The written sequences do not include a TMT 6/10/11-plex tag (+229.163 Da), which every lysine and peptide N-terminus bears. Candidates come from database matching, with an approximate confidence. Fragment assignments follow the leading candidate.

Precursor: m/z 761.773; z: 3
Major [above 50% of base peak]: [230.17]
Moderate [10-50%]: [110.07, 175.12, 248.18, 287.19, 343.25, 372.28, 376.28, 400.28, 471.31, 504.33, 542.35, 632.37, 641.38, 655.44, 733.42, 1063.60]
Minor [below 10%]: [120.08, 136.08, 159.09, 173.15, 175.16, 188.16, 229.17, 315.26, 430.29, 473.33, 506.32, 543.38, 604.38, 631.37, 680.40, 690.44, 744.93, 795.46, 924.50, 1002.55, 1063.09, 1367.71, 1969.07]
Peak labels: 376.28 y1 +K, 504.33 y2 +Q, 795.46 y4 +YQ, 924.50 y5 +E, 641.38 y6²⁺ +K, 287.19 b1 +G, 400.28 b2 +L, 471.31 b3 +A, 542.35 b4 +A, 655.44 b5 +I, 1002.55 b8 +TMD, 744.93 b10²⁺ +KE, 632.37 y6-H2O²⁺, 372.28 a2, 136.08 immonium Y, 230.17 cleaved tag
Rank 1: GLAAITMDKEYQQK, probability 0.99
Modifications: only the fixed ones
Molecular formula: C93[13C]12H174N21[15N]3O29S
Theoretical neutral mass: 2282.2913 Da
Share of listed intensity explained: 55%
Backbone bonds with an ion: 10 of 13
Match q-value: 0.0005
Taxon: Homo sapiens
Residues the ladder does not order: T6-D8, Y11-Q12

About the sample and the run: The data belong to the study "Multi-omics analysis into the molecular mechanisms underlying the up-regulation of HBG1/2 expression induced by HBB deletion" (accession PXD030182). In terms of species, the sample is from Homo sapiens. Conditions of this sample: strain: HUDEP2; material: cells; mixed conditions: wild type and HBB knockout. enzyme=trypsin. How were the spectra acquired? On LTQ Orbitrap, using HCD.